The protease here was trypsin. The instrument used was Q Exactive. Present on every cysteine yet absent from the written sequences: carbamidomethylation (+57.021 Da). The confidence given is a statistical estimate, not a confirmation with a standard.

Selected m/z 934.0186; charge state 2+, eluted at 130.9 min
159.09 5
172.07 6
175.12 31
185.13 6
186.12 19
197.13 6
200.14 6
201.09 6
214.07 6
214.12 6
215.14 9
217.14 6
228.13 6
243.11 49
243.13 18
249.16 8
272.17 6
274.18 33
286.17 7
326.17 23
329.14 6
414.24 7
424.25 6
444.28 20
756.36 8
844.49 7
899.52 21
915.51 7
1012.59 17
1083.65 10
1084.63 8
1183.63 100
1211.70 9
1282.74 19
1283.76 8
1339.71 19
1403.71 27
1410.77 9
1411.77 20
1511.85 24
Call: NGAITQAQALGLQVLDVR (prob. 99%)
PTMs: none; Calculated monoisotopic mass: 1866.0323 Da; Precursor error: -5.2 ppm; Intensity explained: 34%; Bond coverage: 9 of 17; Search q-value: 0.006; Order not shown by the fragments: N1-G2, T5-Q6, A9-L10, G11-D16
Labelled peaks: 243.11 b3+; 274.18 y2+; 175.12 y1+; 1511.85 y14+; 899.52 y8+; 1282.74 y12+; 1083.65 y10+; 1211.70 y11+; 286.17 internal AIT; 172.07 b2+